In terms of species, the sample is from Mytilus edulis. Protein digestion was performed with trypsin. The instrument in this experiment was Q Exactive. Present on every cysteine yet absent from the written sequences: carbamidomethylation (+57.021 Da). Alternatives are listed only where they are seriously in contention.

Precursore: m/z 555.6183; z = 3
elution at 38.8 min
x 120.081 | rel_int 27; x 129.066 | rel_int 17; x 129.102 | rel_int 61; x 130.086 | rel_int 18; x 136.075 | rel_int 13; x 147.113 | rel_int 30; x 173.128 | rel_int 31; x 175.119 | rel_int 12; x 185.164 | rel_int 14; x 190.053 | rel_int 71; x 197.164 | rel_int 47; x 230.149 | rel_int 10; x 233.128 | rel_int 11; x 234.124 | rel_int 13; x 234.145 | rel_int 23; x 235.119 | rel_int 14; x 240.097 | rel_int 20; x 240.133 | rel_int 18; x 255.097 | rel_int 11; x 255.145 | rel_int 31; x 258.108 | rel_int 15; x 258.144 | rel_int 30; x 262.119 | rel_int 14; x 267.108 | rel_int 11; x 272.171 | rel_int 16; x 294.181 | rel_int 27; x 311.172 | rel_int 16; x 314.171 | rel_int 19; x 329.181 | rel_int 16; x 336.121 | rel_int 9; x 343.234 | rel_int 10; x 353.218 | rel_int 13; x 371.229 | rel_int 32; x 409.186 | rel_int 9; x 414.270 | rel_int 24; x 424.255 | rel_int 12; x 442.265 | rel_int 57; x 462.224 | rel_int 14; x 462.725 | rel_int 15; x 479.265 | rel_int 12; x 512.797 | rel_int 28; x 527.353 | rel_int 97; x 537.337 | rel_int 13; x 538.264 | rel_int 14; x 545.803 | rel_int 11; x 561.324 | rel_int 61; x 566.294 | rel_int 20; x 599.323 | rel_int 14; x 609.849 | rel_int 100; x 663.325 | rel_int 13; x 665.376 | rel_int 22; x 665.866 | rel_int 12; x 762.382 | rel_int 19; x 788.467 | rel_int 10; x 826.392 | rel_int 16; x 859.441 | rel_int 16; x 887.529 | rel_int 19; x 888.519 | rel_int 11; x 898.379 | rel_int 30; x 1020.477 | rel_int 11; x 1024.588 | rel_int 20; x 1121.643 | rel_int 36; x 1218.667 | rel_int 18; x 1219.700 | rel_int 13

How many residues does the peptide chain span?
A total of 14 residues.

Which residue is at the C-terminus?
Lysine, symbol K.

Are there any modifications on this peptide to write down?
Yes. Reportable: acetylation on the N-terminus and oxidation on M1.

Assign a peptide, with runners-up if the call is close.
(ac)-M(ox)EQPPHVRPSTLSK - firm, 99%

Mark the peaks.
129.102 = y1-H2O; 130.086 = y1-NH3; 147.113 = y1; 190.053 = b1; 234.145 = y2; 255.097 = b2-CH4SO; 512.797 = y9 2+; 561.324 = y10 2+; 609.849 = y11 2+; 788.467 = y7; 887.529 = y8; 1024.588 = y9; 1121.643 = y10

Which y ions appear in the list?
y1, y2, y7, y8, y9, y10 and y11.

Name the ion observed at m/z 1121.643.
m/z 1121.643: y10, the last 10 residues (PHVRPSTLSK), charge 1+.

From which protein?
Tumor protein p53-inducible protein 11 (MEDL_10676, A0A8S3QKI6), residues 1 to 14 (other genes whose proteins hold it: 1).